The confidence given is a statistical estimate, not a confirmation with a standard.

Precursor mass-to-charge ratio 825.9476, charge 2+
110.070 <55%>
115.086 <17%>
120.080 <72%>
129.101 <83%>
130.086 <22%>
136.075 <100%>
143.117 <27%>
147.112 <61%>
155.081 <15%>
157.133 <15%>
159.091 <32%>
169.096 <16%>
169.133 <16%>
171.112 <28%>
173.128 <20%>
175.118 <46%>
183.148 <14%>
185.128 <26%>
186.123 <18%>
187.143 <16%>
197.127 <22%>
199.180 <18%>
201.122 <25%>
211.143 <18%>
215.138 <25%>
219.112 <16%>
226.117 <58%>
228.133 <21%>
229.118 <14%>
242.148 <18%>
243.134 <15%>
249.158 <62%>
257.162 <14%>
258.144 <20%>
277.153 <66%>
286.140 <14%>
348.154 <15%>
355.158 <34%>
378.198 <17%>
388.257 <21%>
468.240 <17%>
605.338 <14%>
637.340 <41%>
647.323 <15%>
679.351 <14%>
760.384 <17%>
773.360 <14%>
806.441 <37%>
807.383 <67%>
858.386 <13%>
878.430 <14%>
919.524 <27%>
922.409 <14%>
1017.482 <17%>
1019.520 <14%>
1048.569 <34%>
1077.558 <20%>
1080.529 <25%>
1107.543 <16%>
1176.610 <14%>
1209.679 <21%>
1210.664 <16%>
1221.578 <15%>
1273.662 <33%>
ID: LYTPQEISAM[Oxidation]ILQK
Certainty: good
Modifications: oxidation on M10
Formula: C74H123N17O23S
Theoretical neutral mass: 1649.8698 Da
Share of listed intensity explained: 43%
Bond coverage: 8 of 13
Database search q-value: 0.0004
Annotated peaks: y1 147.112, y3 388.257, y7 806.441, y8 919.524, y9 1048.569, y10 1176.610, y11 1273.662, y11 2+ 637.340, b2 277.153, b3 378.198, y1-H2O 129.101, y1-NH3 130.086, y2-NH3 258.144, y11-CH4SO 1209.679, y11-CH4SO 2+ 605.338, y12-NH3 2+ 679.351, y13-H2O 2+ 760.384, a2 249.158, internal-PQE 355.158, internal-PQEI 468.240, imm Y 136.075

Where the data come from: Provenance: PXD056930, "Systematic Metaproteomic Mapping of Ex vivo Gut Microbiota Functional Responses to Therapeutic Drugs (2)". Protein digestion was performed with trypsin. Data were collected with HCD fragmentation on Orbitrap Exploris 480.